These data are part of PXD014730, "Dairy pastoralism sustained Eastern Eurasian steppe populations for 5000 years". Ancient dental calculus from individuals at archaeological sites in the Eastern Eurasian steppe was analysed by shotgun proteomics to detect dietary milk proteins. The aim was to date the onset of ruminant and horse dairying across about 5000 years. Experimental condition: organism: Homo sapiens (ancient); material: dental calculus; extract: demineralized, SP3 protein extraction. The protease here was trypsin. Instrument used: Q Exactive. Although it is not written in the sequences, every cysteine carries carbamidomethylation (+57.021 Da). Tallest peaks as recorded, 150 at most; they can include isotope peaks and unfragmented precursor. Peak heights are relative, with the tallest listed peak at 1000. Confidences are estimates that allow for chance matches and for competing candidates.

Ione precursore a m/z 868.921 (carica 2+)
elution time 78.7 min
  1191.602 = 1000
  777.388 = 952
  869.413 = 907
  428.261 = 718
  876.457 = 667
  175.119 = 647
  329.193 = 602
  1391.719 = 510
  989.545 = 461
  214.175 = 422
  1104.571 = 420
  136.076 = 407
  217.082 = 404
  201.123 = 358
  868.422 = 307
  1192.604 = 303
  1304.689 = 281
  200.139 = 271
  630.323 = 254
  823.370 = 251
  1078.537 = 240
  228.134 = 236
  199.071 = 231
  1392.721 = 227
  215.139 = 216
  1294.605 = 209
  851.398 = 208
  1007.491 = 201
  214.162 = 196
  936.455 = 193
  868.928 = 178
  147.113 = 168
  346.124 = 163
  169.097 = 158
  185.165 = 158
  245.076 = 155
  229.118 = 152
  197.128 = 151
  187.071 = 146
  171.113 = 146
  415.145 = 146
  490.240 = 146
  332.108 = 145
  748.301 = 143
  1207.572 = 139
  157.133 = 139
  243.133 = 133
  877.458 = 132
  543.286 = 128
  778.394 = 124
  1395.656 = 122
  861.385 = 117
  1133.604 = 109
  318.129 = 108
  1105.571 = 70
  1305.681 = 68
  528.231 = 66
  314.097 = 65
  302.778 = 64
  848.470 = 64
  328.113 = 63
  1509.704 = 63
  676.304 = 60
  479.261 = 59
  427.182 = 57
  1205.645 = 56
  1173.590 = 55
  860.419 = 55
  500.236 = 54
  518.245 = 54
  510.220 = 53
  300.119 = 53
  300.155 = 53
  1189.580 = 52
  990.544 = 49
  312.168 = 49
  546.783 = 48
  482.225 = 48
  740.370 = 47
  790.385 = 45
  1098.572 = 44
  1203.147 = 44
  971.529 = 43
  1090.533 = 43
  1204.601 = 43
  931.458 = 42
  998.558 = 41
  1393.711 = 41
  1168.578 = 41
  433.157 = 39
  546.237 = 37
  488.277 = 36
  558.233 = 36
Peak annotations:
| m/z | ion |
|---|---|
| 175.12 | y1 |
| 197.13 | internal VP |
| 199.07 | b2-H2O |
| 201.12 | internal SL |
| 217.08 | b2 |
| 229.12 | internal DL |
| 245.08 | internal N(deam)E |
| 312.17 | y3-NH3 |
| 314.10 | internal N(deam)ES-H2O |
| 318.13 | a3 |
| 328.11 | b3-H2O |
| 329.19 | y3 |
| 332.11 | internal N(deam)ES |
| 346.12 | b3 |
| 415.15 | b4-H2O |
| 428.26 | y4 |
| 433.16 | b4 |
| 518.25 | a5 |
| 528.23 | b5-H2O |
| 543.29 | y5 |
| 546.24 | b5 |
| 630.32 | y6 |
| 748.30 | b7 |
| 777.39 | y7 |
| 778.39 | y7 isotope |
| 861.39 | b8 |
| 876.46 | y8 |
| 877.46 | y8 isotope |
| 971.53 | y9-H2O |
| 989.55 | y9 |
| 990.54 | y9 isotope |
| 1104.57 | y10 |
| 1105.57 | y10 isotope |
| 1173.59 | y11-H2O |
| 1191.60 | y11 |
| 1192.60 | y11 isotope |
| 1304.69 | y12 |
| 1391.72 | y13 |
| 1392.72 | y13 isotope |
Match: TN(deam)ESLSDLVFSDVPGR, 98%
Theoretical neutral mass: 1735.8265 Da
Measured neutral mass: 1735.827 Da
Residues whose order the peaks leave open: T1-N2, P14-G15